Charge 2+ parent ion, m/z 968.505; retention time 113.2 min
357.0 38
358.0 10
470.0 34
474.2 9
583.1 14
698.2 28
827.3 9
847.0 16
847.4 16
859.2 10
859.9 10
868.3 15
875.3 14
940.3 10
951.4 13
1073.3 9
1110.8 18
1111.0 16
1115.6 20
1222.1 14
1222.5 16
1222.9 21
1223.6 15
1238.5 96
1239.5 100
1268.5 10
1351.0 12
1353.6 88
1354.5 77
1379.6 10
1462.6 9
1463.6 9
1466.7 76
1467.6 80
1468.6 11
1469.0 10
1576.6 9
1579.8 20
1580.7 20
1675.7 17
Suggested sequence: NELILDPDEFYILVSR, high, 90%
Chemical formula: C89H138N20O28 | Calculated mass: 1934.9989 Da | Share of listed intensity explained: 62% | Backbone bonds with an ion: 6 of 15 | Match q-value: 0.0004 | Precursor neutral mass: 1934.995 Da | Order not fixed by the main ion series: N1-E2, P7-I12, L13-R16
Fragment assignments:
357.0 → b3+
358.0 → b3+ isotope
470.0 → b4+
474.2 → y4+
583.1 → b5+
698.2 → b6+
847.4 → y14++
1238.5 → y10+
1353.6 → y11+
1354.5 → y11+ isotope
1462.6 → b12+
1463.6 → b12+ isotope
1466.7 → y12+
1467.6 → y12+ isotope
1579.8 → y13+
1580.7 → y13+ isotope
1675.7 → y14-NH3+

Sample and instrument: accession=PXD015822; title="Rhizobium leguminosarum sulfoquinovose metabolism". Sample organism: Rhizobium cf. leguminosarum. Conditions of this sample: material: whole cell lysate; treatment: sulfoquinovose. The digesting enzyme was trypsin. Mass spectrometer: LTQ Orbitrap Elite. Fragmentation method: CID. Expect fragment mass errors of up to 0.5 m/z.